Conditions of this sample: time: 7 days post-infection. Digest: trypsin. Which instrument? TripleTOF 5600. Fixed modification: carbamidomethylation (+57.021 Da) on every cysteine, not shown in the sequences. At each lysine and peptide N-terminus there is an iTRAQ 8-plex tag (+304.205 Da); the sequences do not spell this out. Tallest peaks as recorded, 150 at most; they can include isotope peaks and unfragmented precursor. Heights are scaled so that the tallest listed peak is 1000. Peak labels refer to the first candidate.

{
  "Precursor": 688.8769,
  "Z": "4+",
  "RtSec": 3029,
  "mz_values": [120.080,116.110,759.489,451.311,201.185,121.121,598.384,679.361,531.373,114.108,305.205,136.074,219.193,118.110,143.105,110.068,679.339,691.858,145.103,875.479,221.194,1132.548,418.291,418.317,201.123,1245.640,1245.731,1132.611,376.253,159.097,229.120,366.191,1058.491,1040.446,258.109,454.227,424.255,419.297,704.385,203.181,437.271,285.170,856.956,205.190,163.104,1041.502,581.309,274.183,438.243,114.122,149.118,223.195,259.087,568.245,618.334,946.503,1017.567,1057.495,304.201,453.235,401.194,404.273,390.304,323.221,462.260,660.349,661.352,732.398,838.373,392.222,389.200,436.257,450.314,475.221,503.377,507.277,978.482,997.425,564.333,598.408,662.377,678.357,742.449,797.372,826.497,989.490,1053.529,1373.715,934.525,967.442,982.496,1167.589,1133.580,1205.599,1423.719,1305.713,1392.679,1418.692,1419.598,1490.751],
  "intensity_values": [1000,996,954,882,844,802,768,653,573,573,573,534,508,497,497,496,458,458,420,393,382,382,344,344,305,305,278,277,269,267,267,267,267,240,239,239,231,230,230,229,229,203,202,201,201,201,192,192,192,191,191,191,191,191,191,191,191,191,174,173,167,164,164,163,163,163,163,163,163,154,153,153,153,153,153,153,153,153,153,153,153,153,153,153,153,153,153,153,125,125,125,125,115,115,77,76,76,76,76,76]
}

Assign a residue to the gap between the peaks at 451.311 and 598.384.
The spacing of 147.073 matches phenylalanine (F), whose residue mass is 147.068.

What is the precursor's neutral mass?
(m/z − 1.00728) × 4 = 2751.478 Da.

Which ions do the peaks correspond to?
y1+ (451.311) | y2+ (598.384) | y4+ (826.497) | b1+ (376.253) | b3+ (564.333) | b4+ (679.361) | b6+ (875.479) | b7+ (946.503) | b8+ (1017.567) | b10+ (1245.640) | b11++ (691.858) | b4-H2O+ (661.352) | reporter (114.108) | reporter (114.122) | reporter (116.110) | reporter (118.110) | reporter (121.121)

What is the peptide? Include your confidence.
1) ASTDPVAADLHMAAGLTDIFK (high)

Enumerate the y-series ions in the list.
y1, y2 and y4.

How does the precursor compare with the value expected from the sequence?
The calculated m/z equals 688.8754; accordingly, the error equals +2.1 ppm.